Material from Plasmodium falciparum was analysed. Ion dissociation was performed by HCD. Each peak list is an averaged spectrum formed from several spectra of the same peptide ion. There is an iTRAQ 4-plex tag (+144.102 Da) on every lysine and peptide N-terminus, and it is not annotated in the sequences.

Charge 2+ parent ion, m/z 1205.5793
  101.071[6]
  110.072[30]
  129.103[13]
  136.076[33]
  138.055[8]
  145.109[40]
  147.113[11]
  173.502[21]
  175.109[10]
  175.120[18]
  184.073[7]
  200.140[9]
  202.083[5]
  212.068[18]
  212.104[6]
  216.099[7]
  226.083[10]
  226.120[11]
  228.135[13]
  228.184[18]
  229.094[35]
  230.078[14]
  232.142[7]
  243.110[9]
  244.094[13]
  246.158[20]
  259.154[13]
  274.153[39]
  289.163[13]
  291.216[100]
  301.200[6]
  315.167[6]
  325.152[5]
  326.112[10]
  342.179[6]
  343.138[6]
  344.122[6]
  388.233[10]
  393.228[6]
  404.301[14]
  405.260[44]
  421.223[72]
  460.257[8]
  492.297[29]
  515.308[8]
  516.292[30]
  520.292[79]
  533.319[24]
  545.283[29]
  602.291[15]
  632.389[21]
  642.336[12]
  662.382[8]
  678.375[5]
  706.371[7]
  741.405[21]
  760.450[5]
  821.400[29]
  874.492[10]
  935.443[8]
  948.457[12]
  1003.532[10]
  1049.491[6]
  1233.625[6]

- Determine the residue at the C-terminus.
  K (lysine).

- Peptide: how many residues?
  The peptide is 17 residues long.

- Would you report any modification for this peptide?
  Modifications to report: none.

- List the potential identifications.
  EFVWDNNQTEENQVQNK
Certainty: high, 99%

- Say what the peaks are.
  101.071  imm Q
145.109  intact tag
200.140  int QV-CO
202.083  int DN-CO
216.099  int EN-CO
226.083  int EN-H2O
228.135  int QV
229.094  int NN
230.078  int DN
243.110  int NQ
244.094  int EN
246.158  a1
274.153  b1
291.216  y1
342.179  int NQV
344.122  int DNN
388.233  y2-NH3
393.228  a2
405.260  y2
421.223  b2
492.297  a3
515.308  y3-H2O
516.292  y3-NH3
520.292  b3
533.319  y3
632.389  y4
678.375  a4
706.371  b4
760.450  y5
821.400  b5
874.492  y6
935.443  b6
1003.532  y7
1049.491  b7
1233.625  y9

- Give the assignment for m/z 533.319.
  The m/z 533.319 peak is y3, meaning the last 3 residues (QNK), charge 1+.

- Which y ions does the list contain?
  y1, y2, y3, y4, y5, y6, y7 and y9.

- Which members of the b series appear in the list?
  b1, b2, b3, b4, b5, b6 and b7.